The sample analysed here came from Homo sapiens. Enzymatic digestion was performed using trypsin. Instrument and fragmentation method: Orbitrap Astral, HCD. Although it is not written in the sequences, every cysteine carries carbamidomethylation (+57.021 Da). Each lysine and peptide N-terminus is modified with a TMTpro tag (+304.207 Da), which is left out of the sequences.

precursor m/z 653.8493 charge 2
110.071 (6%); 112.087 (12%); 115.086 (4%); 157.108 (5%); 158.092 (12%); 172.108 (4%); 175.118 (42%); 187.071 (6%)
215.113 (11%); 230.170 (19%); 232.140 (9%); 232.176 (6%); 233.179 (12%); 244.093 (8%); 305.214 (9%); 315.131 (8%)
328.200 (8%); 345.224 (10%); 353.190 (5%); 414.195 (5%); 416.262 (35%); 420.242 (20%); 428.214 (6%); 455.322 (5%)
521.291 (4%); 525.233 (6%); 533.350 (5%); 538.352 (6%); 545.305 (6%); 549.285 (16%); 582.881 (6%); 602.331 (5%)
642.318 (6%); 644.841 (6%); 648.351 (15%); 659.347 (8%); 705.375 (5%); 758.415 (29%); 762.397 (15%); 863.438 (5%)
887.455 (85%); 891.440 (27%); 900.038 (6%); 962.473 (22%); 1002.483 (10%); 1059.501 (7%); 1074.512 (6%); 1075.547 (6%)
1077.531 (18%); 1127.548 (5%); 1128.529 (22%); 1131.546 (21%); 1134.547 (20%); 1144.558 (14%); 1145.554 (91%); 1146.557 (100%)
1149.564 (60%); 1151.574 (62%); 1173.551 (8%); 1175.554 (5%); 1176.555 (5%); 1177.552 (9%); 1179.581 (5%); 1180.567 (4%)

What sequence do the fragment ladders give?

Precursor: m/z 653.8493; charge: 2+; neutral mass: 1305.684 Da.

In the y series, reading runs from the C-terminus and begins at water plus a proton (19.018):
y1 175.118: +156.100 = R
y2 232.140: +57.022 = G
y3 345.224: +113.084 = L/I
y4 416.262: +71.038 = A
y5 545.305: +129.043 = E
y6 602.331: +57.026 = G
y7 659.347: +57.016 = G
y8 758.415: +99.068 = V
y9 887.455: +129.040 = E
From the final y ion to the full peptide (MH+): 419.24 = D with the terminal +304.21

From a start of one proton (1.007), the b ions read from the N-terminal end:
b1 420.242: +419.235 = D with the terminal +304.21
b2 549.285: +129.043 = E
b3 648.351: +99.066 = V
b4 705.375: +57.024 = G
b5 762.397: +57.022 = G
b6 891.440: +129.043 = E
b7 962.473: +71.033 = A
b8 1075.547: +113.074 = L/I
From the end of the b ladder to the whole peptide (MH+, less water): 213.13 = a gap that fits G + R (order open)

So the match is DEVGGEALGR, and its mass works out to 1305.685 Da. Caveat: nothing in these steps tells L from I.

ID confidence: near certain
Peaks accounted for:
imm(R-NH3)	112.09
y1-H2O	157.11
y1-NH3	158.09
y1	175.12
y2-NH3	215.11
y2	232.14
internal GGE	244.09
intact tag	305.21
internal GGEA	315.13
y3-NH3	328.20
y3	345.22
y4	416.26
b1	420.24
a2	521.29
y5	545.31
b2	549.29
y6	602.33
y7-NH3	642.32
parent-H2O^2+	644.84
b3	648.35
y7	659.35
b4	705.38
y8	758.42
b5	762.40
a6	863.44
y9	887.46
b6	891.44
b7	962.47
b8	1075.55